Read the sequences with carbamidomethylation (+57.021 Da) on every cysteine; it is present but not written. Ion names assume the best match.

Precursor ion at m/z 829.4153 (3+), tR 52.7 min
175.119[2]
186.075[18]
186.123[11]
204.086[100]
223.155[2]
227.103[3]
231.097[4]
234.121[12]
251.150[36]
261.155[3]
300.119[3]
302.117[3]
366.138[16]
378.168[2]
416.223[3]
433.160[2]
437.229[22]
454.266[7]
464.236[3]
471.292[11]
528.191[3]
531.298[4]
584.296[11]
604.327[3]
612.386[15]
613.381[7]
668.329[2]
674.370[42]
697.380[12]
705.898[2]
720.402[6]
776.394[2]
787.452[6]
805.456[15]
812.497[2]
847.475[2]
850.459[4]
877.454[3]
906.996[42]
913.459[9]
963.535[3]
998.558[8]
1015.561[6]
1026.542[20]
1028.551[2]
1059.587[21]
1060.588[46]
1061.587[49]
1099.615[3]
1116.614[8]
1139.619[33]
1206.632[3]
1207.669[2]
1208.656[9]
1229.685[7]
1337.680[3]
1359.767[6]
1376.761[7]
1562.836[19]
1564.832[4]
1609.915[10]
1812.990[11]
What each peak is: 261.155 y2 +NK, 471.292 y4 +PI, 1359.767 y11, 251.150 b2 +IH, 437.229 b3 +W, 584.296 b4 +F, 697.380 b5 +L, 913.459 b7 +TD, 1026.542 b8 +I, 1139.619 b9 +I, 454.266 y4-17, 223.155 a2, 186.075 oxonium HexNAc-H2O, 204.086 oxonium HexNAc, 366.138 oxonium HexHexNAc, 528.191 oxonium Hex2HexNAc, 805.456 Y0^2+, 906.996 Y1^2+, 1609.915 Y0, 1812.990 Y1
Peptide matches: {"IHWFLTDIIPINK with an N-glycan of about 876 Da, composition not settled": "90%"}
Precursor neutral mass: 2485.224 Da

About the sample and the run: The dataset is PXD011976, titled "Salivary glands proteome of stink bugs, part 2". Material from Nezara viridula was analysed. Conditions of this sample: material: salivary glands; sex and stage: mature female; extract: soluble protein extract, trypsin digest. The protein sample was treated with trypsin for digestion. Instrument: Q Exactive Plus.